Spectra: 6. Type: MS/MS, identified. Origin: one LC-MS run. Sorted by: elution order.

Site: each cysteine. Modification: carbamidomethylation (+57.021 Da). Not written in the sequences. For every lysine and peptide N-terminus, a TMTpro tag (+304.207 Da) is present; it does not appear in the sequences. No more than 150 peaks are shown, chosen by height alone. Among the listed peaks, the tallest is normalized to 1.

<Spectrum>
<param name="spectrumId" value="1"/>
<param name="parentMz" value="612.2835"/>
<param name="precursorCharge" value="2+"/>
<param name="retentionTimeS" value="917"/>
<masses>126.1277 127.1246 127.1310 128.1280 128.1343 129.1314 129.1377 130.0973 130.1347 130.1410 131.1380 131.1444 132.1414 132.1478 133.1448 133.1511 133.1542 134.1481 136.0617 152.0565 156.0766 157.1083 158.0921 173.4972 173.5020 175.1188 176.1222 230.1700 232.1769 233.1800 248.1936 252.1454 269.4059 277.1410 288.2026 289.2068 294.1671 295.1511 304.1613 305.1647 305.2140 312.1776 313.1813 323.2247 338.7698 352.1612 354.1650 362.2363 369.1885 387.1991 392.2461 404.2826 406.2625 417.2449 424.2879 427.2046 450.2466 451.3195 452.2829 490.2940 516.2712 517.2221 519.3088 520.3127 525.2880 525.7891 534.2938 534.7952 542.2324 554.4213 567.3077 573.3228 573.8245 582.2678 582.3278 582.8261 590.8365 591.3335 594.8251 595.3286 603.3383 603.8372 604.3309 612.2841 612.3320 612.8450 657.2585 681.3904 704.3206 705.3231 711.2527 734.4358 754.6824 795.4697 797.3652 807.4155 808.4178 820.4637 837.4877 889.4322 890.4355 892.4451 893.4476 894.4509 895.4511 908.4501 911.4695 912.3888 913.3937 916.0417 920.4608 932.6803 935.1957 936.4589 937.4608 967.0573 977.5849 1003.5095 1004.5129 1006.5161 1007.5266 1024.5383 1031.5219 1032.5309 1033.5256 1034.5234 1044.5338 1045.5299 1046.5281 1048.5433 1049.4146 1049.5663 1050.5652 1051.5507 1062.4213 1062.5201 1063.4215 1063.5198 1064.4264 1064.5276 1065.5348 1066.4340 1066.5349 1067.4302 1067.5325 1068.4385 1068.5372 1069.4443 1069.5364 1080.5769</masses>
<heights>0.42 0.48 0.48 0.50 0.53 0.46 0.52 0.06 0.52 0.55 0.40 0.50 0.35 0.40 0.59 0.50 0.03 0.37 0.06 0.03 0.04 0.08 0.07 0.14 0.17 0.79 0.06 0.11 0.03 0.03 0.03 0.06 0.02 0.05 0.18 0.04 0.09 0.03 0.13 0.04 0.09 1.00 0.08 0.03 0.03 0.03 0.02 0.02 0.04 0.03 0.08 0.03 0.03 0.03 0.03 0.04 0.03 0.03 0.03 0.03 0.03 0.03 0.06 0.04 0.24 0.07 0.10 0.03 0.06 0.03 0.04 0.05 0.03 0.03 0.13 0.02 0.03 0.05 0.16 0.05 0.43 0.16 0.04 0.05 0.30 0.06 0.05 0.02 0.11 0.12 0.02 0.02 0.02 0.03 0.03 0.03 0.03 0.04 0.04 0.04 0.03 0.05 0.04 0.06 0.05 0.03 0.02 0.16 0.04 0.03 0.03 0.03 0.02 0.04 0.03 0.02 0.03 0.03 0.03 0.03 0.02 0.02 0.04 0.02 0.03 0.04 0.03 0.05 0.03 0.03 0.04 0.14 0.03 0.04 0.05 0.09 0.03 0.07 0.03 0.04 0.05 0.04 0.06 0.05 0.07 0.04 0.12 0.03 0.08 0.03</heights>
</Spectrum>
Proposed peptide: FDDDDHR
Confidence: 98%
Other candidates: none found
PTMs: only the fixed ones
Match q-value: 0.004
Assignments: 175.1188: y1 | 312.1776: y2 | 427.2046: y3 | 542.2324: y4 | 657.2585: y5 | 452.2829: b1 | 567.3077: b2 | 797.3652: b4 | 912.3888: b5 | 157.1083: y1-H2O | 158.0921: y1-NH3 | 294.1671: y2-H2O | 295.1511: y2-NH3 | 424.2879: a1 | 612.2841: precursor^2 | 305.2140: intact tag | 126.1277: tag reporter | 127.1246: tag reporter | 127.1310: tag reporter | 128.1280: tag reporter | 128.1343: tag reporter | 129.1314: tag reporter | 129.1377: tag reporter | 130.1347: tag reporter | 130.1410: tag reporter | 131.1380: tag reporter | 131.1444: tag reporter | 132.1414: tag reporter | 132.1478: tag reporter | 133.1448: tag reporter | 133.1511: tag reporter | 133.1542: tag reporter | 134.1481: tag reporter | 176.1222: y1 13C | 313.1813: y2 13C | 913.3937: b5 13C

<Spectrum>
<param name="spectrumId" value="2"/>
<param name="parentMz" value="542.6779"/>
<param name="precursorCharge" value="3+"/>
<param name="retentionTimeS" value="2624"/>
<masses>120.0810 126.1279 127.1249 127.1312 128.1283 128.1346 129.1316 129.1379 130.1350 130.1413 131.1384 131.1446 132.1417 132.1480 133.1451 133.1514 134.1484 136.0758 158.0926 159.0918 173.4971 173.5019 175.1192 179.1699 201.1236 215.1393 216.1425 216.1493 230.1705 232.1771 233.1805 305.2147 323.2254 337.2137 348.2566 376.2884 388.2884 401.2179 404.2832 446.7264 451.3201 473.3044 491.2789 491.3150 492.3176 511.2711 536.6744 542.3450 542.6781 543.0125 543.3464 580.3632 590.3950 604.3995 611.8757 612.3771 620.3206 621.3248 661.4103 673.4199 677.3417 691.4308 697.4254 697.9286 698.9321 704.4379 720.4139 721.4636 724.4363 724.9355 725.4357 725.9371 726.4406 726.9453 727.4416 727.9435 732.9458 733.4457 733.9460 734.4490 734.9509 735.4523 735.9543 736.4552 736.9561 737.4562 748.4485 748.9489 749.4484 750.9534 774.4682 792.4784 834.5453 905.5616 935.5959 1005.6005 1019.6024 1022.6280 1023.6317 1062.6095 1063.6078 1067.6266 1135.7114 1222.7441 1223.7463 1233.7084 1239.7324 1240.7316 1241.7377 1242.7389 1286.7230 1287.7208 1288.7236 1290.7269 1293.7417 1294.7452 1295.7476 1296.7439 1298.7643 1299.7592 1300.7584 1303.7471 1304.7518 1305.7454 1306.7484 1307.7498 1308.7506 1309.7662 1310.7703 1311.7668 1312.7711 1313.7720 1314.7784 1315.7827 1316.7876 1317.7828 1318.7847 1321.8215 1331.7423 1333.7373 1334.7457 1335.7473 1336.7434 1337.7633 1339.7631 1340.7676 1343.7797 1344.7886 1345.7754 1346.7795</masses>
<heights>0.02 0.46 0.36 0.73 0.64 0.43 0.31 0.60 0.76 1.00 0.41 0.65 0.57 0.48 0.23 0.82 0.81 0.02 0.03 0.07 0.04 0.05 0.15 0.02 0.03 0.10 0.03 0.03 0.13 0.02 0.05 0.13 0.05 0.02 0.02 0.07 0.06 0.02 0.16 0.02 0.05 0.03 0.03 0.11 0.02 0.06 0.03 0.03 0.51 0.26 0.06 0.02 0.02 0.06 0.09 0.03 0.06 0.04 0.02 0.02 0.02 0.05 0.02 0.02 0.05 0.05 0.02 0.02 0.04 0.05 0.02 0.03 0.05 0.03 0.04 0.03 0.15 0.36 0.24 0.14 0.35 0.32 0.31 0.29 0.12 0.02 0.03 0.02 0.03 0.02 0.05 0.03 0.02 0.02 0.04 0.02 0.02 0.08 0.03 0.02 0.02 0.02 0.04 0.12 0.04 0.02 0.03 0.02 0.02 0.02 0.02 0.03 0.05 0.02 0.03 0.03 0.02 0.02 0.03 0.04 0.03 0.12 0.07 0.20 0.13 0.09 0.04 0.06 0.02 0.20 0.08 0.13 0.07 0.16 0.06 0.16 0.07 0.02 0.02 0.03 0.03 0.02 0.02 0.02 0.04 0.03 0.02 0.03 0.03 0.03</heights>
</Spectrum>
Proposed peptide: VSISTLNKR
Confidence: 99%
Other candidates: none found
PTMs: only the fixed ones
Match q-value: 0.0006
Assignments: 175.1192: y1 | 721.4636: y3 | 834.5453: y4 | 935.5959: y5 | 1022.6280: y6 | 1135.7114: y7 | 1222.7441: y8 | 611.8757: y8^2 | 404.2832: b1 | 491.3150: b2 | 604.3995: b3 | 691.4308: b4 | 792.4784: b5 | 905.5616: b6 | 1019.6024: b7 | 158.0926: y1-NH3 | 590.3950: y2-NH3 | 704.4379: y3-NH3 | 1005.6005: y6-NH3 | 473.3044: b2-H2O | 673.4199: b4-H2O | 774.4682: b5-H2O | 376.2884: a1 | 536.6744: precursor-H2O^3 | 542.6781: precursor^3 | 305.2147: intact tag | 126.1279: tag reporter | 127.1249: tag reporter | 127.1312: tag reporter | 128.1283: tag reporter | 128.1346: tag reporter | 129.1316: tag reporter | 129.1379: tag reporter | 130.1350: tag reporter | 130.1413: tag reporter | 131.1384: tag reporter | 131.1446: tag reporter | 132.1417: tag reporter | 132.1480: tag reporter | 133.1451: tag reporter | 133.1514: tag reporter | 134.1484: tag reporter | 492.3176: b2 13C | 543.0125: precursor^3 13C | 543.3464: precursor^3 13C2 | 612.3771: y8^2 13C | 1023.6317: y6 13C | 1223.7463: y8 13C

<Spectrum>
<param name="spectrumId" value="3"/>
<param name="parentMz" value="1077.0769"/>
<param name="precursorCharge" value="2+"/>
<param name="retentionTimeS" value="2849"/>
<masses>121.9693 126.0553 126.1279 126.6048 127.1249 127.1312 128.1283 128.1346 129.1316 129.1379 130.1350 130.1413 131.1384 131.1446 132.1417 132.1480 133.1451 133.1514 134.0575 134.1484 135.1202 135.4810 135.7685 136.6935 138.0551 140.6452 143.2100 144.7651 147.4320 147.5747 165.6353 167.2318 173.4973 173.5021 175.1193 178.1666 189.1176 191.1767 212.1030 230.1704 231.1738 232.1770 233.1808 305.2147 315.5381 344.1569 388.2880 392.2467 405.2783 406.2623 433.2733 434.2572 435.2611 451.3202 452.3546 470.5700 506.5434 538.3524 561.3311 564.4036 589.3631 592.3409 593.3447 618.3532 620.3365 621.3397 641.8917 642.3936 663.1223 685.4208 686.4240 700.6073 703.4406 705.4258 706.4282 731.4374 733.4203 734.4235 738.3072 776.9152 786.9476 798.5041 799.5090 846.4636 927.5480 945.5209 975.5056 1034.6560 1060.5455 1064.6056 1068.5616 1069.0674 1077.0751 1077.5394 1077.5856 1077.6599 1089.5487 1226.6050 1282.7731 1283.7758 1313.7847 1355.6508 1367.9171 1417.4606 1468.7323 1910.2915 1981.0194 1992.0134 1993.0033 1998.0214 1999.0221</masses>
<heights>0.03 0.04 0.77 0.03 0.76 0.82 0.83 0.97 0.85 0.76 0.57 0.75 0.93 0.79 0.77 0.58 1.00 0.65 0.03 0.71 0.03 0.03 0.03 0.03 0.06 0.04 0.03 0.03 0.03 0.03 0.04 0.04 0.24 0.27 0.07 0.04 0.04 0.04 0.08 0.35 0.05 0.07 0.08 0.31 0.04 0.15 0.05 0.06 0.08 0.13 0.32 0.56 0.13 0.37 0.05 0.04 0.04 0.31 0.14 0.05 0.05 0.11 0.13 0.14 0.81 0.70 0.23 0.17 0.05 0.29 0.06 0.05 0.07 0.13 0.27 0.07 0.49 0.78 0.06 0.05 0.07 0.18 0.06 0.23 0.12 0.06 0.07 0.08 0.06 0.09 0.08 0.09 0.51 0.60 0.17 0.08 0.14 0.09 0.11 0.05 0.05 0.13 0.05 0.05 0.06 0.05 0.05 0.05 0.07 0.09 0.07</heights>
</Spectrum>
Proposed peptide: QQGLDENHELFSK
Confidence: 99%
Other candidates: none found
PTMs: only the fixed ones
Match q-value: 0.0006
Assignments: 451.3202: y1 | 538.3524: y2 | 685.4208: y3 | 798.5041: y4 | 927.5480: y5 | 1064.6056: y6 | 433.2733: b1 | 561.3311: b2 | 618.3532: b3 | 731.4374: b4 | 846.4636: b5 | 975.5056: b6 | 1089.5487: b7 | 1226.6050: b8 | 1355.6508: b9 | 1468.7323: b10 | 405.2783: a1 | 703.4406: a4 | 1068.5616: precursor-NH3^2 | 1077.0751: precursor^2 | 305.2147: intact tag | 126.1279: tag reporter | 127.1249: tag reporter | 127.1312: tag reporter | 128.1283: tag reporter | 128.1346: tag reporter | 129.1316: tag reporter | 129.1379: tag reporter | 130.1350: tag reporter | 130.1413: tag reporter | 131.1384: tag reporter | 131.1446: tag reporter | 132.1417: tag reporter | 132.1480: tag reporter | 133.1451: tag reporter | 133.1514: tag reporter | 134.1484: tag reporter | 686.4240: y3 13C | 799.5090: y4 13C | 1069.0674: precursor-NH3^2 13C | 1077.5856: precursor^2 13C

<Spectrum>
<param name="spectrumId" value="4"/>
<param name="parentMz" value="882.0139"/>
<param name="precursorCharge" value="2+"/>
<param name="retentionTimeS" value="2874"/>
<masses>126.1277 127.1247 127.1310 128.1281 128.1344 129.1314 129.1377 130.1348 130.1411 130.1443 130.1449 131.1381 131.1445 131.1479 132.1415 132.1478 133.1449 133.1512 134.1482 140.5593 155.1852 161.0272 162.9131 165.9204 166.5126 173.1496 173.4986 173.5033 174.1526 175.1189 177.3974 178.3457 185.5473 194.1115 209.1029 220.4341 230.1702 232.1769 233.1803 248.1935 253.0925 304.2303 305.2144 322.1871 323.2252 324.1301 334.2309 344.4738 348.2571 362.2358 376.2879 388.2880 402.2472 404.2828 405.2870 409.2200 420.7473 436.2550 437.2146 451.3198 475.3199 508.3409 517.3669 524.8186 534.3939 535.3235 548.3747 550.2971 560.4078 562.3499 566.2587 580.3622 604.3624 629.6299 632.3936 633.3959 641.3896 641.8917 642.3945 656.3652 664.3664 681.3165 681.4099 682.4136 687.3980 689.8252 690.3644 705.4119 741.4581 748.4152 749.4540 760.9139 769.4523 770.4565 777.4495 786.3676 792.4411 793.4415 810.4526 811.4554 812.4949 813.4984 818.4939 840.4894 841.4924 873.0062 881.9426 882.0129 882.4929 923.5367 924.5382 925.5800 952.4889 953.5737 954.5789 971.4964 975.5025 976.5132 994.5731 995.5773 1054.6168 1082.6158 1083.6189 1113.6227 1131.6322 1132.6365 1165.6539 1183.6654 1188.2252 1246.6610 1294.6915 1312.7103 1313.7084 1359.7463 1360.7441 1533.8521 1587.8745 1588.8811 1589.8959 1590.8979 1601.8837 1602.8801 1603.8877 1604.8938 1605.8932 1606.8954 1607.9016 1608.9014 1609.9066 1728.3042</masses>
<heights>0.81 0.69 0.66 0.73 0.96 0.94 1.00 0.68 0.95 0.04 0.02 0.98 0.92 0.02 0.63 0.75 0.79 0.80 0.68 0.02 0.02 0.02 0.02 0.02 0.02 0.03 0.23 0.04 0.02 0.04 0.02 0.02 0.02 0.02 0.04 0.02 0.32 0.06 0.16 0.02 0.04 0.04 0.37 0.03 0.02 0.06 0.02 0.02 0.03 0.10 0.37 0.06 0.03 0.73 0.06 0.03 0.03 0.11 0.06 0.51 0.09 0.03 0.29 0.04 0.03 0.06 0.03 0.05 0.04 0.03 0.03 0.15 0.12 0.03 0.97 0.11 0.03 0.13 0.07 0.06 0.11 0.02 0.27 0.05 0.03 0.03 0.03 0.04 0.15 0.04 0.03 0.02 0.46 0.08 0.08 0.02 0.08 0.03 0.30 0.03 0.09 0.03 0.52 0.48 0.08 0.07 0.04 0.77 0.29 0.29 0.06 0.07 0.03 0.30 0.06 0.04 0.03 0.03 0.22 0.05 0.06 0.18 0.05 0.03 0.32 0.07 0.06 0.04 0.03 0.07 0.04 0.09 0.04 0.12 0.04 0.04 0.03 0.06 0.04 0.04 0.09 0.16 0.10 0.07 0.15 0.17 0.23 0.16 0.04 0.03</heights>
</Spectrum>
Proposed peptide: VIDHAIETEK
Confidence: 99%
Other candidates: none found
PTMs: only the fixed ones
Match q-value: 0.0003
Assignments: 451.3198: y1 | 580.3622: y2 | 681.4099: y3 | 810.4526: y4 | 923.5367: y5 | 994.5731: y6 | 1131.6322: y7 | 1246.6610: y8 | 1359.7463: y9 | 404.2828: b1 | 517.3669: b2 | 632.3936: b3 | 769.4523: b4 | 840.4894: b5 | 420.7473: b5^2 | 953.5737: b6 | 1082.6158: b7 | 1183.6654: b8 | 1312.7103: b9 | 562.3499: y2-H2O | 792.4411: y4-H2O | 1113.6227: y7-H2O | 1165.6539: b8-H2O | 1294.6915: b9-H2O | 376.2879: a1 | 741.4581: a4 | 812.4949: a5 | 925.5800: a6 | 1054.6168: a7 | 873.0062: precursor-H2O^2 | 882.0129: precursor^2 | 209.1029: internal-HA | 253.0925: internal-DH | 322.1871: internal-HAI | 324.1301: internal-DHA | 437.2146: internal-IDHA | 305.2144: intact tag | 126.1277: tag reporter | 127.1247: tag reporter | 127.1310: tag reporter | 128.1281: tag reporter | 128.1344: tag reporter | 129.1314: tag reporter | 129.1377: tag reporter | 130.1348: tag reporter | 130.1411: tag reporter | 130.1443: tag reporter | 130.1449: tag reporter | 131.1381: tag reporter | 131.1445: tag reporter | 131.1479: tag reporter | 132.1415: tag reporter | 132.1478: tag reporter | 133.1449: tag reporter | 133.1512: tag reporter | 134.1482: tag reporter | 405.2870: b1 13C | 633.3959: b3 13C | 682.4136: y3 13C | 770.4565: b4 13C | 793.4415: y4-H2O 13C | 811.4554: y4 13C | 813.4984: a5 13C | 841.4924: b5 13C | 924.5382: y5 13C | 954.5789: b6 13C | 995.5773: y6 13C | 1083.6189: b7 13C | 1132.6365: y7 13C | 1313.7084: b9 13C | 1360.7441: y9 13C

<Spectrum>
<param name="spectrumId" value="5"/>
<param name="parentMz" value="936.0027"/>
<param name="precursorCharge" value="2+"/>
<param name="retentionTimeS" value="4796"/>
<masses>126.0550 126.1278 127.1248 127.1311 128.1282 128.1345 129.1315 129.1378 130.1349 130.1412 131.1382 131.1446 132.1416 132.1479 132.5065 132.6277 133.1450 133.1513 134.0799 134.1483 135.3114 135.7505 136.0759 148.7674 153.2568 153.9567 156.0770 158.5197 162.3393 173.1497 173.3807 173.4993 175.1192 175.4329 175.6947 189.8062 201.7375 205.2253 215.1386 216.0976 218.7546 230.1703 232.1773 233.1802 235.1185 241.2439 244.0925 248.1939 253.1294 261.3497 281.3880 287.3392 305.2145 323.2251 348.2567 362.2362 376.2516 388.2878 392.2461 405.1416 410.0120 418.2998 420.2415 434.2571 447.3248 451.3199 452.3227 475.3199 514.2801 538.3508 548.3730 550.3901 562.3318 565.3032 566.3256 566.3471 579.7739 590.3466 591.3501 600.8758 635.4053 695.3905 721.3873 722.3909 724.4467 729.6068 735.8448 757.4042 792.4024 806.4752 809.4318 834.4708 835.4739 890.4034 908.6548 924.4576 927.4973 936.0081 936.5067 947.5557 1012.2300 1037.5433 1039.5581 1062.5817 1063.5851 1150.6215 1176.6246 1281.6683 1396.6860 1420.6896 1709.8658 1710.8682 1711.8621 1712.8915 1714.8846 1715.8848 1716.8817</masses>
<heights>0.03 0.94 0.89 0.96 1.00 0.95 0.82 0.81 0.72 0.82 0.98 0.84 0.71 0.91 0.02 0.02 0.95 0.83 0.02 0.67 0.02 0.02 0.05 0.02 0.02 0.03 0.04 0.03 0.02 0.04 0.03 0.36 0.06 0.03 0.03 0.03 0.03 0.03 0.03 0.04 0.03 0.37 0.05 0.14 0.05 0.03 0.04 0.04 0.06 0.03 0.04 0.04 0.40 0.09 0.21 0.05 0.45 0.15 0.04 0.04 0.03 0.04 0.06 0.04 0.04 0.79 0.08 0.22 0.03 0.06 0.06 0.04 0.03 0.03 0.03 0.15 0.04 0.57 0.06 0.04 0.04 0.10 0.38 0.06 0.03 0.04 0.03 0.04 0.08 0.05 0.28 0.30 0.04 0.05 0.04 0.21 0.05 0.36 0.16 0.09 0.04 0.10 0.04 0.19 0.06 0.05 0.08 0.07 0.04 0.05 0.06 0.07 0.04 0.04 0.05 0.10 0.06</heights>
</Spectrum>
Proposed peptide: AVDMLLDNEDK
Confidence: 99%
Other candidates: none found
PTMs: only the fixed ones
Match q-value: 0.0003
Assignments: 451.3199: y1 | 566.3471: y2 | 695.3905: y3 | 809.4318: y4 | 924.4576: y5 | 1037.5433: y6 | 1150.6215: y7 | 1281.6683: y8 | 1396.6860: y9 | 376.2516: b1 | 475.3199: b2 | 590.3466: b3 | 721.3873: b4 | 834.4708: b5 | 947.5557: b6 | 1062.5817: b7 | 1176.6246: b8 | 1420.6896: b10 | 792.4024: y4-NH3 | 348.2567: a1 | 447.3248: a2 | 806.4752: a5 | 927.4973: precursor-NH3^2 | 936.0081: precursor^2 | 216.0976: internal-NE-CO | 244.0925: internal-NE | 305.2145: intact tag | 126.1278: tag reporter | 127.1248: tag reporter | 127.1311: tag reporter | 128.1282: tag reporter | 128.1345: tag reporter | 129.1315: tag reporter | 129.1378: tag reporter | 130.1349: tag reporter | 130.1412: tag reporter | 131.1382: tag reporter | 131.1446: tag reporter | 132.1416: tag reporter | 132.1479: tag reporter | 133.1450: tag reporter | 133.1513: tag reporter | 134.1483: tag reporter | 452.3227: y1 13C | 591.3501: b3 13C | 722.3909: b4 13C | 835.4739: b5 13C | 936.5067: precursor^2 13C | 1063.5851: b7 13C

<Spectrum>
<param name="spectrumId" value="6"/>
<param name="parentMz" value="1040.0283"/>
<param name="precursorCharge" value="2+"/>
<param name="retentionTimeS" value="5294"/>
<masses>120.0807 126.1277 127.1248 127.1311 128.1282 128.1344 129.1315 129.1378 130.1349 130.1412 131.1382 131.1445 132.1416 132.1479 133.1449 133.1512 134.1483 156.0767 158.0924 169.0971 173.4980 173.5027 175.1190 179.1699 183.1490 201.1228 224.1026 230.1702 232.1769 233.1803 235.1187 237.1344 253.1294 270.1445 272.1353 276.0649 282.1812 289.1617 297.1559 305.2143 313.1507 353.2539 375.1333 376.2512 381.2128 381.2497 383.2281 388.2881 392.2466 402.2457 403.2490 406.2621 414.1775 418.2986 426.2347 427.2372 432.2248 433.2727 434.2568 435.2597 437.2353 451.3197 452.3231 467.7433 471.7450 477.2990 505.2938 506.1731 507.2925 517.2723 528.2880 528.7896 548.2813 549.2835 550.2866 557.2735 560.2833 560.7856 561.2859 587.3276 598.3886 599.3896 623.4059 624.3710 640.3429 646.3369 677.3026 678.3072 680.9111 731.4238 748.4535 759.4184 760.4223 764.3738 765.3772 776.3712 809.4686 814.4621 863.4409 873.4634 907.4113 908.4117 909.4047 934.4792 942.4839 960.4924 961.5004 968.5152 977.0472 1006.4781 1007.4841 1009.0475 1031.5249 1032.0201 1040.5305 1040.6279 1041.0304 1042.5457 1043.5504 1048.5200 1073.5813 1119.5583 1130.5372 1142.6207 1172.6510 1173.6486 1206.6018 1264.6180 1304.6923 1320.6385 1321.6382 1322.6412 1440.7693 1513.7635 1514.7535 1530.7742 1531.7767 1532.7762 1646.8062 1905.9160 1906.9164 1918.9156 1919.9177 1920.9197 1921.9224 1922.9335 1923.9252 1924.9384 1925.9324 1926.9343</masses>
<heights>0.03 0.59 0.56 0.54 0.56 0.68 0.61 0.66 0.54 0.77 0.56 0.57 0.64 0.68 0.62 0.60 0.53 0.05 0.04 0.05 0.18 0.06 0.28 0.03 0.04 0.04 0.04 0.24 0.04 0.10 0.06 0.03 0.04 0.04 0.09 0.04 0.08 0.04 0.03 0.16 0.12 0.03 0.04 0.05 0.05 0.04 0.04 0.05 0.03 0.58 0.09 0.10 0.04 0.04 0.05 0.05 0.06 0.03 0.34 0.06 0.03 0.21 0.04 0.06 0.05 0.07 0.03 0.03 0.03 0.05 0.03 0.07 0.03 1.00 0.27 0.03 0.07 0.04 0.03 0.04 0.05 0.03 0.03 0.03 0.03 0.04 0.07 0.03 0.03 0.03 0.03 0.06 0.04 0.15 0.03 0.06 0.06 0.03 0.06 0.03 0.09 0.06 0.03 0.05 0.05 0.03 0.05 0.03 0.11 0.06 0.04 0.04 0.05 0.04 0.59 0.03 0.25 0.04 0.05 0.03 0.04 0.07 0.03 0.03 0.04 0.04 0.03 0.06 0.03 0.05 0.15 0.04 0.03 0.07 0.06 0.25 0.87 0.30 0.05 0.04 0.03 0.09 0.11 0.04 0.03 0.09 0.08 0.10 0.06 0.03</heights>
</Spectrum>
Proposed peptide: EDPLGGSLVMVCDINR
Confidence: 99%
Other candidates: none found
PTMs: only the fixed ones
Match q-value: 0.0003
Assignments: 175.1190: y1 | 289.1617: y2 | 402.2457: y3 | 517.2723: y4 | 677.3026: y5 | 776.3712: y6 | 907.4113: y7 | 1006.4781: y8 | 1119.5583: y9 | 560.2833: y9^2 | 1206.6018: y10 | 1320.6385: y12 | 1530.7742: y14 | 434.2568: b1 | 549.2835: b2 | 646.3369: b3 | 759.4184: b4 | 873.4634: b6 | 960.4924: b7 | 1073.5813: b8 | 1172.6510: b9 | 158.0924: y1-NH3 | 272.1353: y2-NH3 | 942.4839: b7-H2O | 406.2621: a1 | 731.4238: a4 | 1031.5249: precursor-NH3^2 | 201.1228: internal-SL | 276.0649: internal-CD | 375.1333: internal-VCD | 506.1731: internal-MVCD | 305.2143: intact tag | 126.1277: tag reporter | 127.1248: tag reporter | 127.1311: tag reporter | 128.1282: tag reporter | 128.1344: tag reporter | 129.1315: tag reporter | 129.1378: tag reporter | 130.1349: tag reporter | 130.1412: tag reporter | 131.1382: tag reporter | 131.1445: tag reporter | 132.1416: tag reporter | 132.1479: tag reporter | 133.1449: tag reporter | 133.1512: tag reporter | 134.1483: tag reporter | 403.2490: y3 13C | 435.2597: b1 13C | 550.2866: b2 13C | 560.7856: y9^2 13C | 561.2859: y9^2 13C2 | 678.3072: y5 13C | 760.4223: b4 13C | 908.4117: y7 13C | 1007.4841: y8 13C | 1032.0201: precursor-NH3^2 13C | 1173.6486: b9 13C

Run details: Taxon: Rattus norvegicus. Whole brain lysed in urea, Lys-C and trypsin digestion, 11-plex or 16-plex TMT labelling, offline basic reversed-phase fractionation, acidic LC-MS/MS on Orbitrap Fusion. Recorded for this sample: material: whole brain. Protein digestion was performed with trypsin. The spectra come from Orbitrap Fusion, and fragmentation was by HCD.